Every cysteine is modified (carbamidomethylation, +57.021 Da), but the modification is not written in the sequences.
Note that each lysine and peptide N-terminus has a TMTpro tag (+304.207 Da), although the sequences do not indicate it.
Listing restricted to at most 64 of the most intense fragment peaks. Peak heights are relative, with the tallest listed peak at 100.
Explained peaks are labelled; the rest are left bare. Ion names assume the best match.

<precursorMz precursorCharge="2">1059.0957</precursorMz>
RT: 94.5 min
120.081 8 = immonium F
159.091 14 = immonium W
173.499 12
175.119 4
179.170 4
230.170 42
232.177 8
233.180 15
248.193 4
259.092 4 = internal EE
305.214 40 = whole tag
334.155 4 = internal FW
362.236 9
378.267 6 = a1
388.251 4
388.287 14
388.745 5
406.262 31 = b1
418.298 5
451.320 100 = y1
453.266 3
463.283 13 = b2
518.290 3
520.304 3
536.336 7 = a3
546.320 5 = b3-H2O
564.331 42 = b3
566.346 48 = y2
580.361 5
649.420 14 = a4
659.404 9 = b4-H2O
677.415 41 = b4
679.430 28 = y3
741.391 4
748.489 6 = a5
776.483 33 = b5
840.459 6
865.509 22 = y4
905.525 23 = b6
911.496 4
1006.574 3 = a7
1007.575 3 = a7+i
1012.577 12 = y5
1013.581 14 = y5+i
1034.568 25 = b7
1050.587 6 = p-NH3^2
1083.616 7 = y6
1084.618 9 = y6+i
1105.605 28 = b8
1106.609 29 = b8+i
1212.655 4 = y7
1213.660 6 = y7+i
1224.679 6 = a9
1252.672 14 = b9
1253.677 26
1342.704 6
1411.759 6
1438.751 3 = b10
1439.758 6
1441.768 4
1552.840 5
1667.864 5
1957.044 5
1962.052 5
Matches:
1) TGTLVEEAFWIDK, near certain, 99%
Molecular formula: C86[13C]14H155N17[15N]4O28 | Backbone bonds with an ion: 12 of 12 | Protein match: Apoptotic chromatin condensation inducer in the nucleus (Acin1, E9PST5) | Position in protein: 1035-1047 | Organism: Rattus norvegicus | Neutral mass: 2116.177 Da | Residues the ladder does not order: none

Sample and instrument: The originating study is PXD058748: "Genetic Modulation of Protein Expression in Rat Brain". The sample was sourced from Rattus norvegicus. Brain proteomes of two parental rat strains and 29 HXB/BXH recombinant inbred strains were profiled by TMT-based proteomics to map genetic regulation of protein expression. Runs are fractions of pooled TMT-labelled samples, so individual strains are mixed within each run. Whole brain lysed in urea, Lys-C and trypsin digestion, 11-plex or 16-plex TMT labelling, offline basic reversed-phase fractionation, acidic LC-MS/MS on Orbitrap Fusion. The sample: material: whole brain. Digested with trypsin. Setup: Orbitrap Fusion, HCD.